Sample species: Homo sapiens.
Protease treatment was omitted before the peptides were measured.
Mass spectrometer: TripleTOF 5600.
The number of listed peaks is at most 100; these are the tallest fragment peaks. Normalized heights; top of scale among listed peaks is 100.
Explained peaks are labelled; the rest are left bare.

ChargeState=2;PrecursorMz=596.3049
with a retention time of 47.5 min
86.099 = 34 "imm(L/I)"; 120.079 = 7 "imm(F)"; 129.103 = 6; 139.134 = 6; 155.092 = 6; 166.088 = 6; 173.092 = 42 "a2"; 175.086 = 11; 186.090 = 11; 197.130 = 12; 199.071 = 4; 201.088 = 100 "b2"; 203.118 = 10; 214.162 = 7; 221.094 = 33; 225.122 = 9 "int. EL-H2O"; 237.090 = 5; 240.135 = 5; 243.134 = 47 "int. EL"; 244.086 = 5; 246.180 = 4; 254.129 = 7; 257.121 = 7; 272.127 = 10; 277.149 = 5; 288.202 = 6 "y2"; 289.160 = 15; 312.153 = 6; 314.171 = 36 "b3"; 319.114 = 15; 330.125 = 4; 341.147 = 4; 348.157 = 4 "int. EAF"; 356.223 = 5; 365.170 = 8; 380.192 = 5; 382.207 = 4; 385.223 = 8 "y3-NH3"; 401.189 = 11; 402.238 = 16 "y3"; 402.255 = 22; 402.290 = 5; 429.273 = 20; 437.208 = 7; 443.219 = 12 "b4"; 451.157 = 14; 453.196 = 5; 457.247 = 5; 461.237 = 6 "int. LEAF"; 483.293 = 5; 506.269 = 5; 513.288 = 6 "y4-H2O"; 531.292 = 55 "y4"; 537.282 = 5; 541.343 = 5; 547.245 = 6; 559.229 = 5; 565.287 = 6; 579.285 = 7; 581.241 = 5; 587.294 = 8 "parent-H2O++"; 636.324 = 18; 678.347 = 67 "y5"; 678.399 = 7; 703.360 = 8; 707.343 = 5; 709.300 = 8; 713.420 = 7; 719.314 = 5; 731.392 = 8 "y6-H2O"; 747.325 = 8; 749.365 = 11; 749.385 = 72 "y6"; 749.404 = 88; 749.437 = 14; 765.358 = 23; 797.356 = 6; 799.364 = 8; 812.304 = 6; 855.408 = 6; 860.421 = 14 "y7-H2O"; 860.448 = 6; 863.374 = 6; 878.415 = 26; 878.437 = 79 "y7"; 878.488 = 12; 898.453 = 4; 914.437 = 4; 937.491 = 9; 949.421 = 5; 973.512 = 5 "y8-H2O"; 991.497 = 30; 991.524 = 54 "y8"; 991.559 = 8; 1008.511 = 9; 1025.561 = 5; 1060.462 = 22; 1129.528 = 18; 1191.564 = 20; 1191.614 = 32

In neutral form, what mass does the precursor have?
It is 1190.595 Da, since (m/z − 1.00728) × 2 gives that value.

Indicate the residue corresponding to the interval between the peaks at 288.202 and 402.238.
The two peaks differ by 114.036; this matches asparagine (N), residue mass 114.043.

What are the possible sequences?
AELEAFENRL [high]

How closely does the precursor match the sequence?
Theory gives m/z 596.3039; the error is then +1.8 ppm.

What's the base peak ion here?
m/z 201.088 is assigned as b2, that is, the first 2 residues (AE), charge 1+.

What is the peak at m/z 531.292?
Assignment for m/z 531.292: y4, i.e. the last 4 residues (ENRL), charge 1+.

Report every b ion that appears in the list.
b2, b3 and b4.